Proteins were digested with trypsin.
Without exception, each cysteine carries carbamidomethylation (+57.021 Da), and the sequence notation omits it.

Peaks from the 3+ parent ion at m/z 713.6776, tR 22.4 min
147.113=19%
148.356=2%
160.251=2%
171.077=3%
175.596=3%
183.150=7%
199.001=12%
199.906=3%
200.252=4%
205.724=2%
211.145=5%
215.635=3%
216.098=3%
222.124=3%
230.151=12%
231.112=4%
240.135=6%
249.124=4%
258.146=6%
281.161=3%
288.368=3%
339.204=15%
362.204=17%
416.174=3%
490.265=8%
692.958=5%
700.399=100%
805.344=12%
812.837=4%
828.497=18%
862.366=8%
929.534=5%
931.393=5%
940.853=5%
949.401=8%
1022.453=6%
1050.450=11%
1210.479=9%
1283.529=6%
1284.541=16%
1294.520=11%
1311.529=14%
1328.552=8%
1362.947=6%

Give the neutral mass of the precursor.
It is 2138.011 Da, since (m/z − 1.00728) × 3 gives that value.

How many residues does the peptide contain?
It contains 18 residues.

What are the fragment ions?
y1 147.113
y3 362.204
y4 490.265
y6 700.399
y7 828.497
y8 929.534
b6 805.344
b7 862.366
b8 949.401
b9 1050.450
b10 1210.479
b11 1311.529
y2-NH3 258.146
b8-H2O 931.393
a2 249.124
a9 1022.453
a11 1283.529
internal-PI-CO 183.150
internal-PI 211.145
internal-QS 216.098
internal-TK 230.151
internal-PIQ 339.204

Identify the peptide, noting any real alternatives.
EFDRQEGSTCTKPIQSQK
Estimated confidence: almost certain
Also possible: none found

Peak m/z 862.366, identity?
You are looking at b7 at m/z 862.366, which corresponds to the first 7 residues (EFDRQEG), charge 1+.

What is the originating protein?
PwLAP aminopeptidase (M17 family) (A0A5K4F847), residues 181 to 198; the same sequence is also encoded elsewhere (other genes: 2).

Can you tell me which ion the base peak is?
The ion y6 gives the peak at m/z 700.399; it corresponds to the last 6 residues (PIQSQK), charge 1+.

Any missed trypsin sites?
No cut occurred after R4, so the count is 1.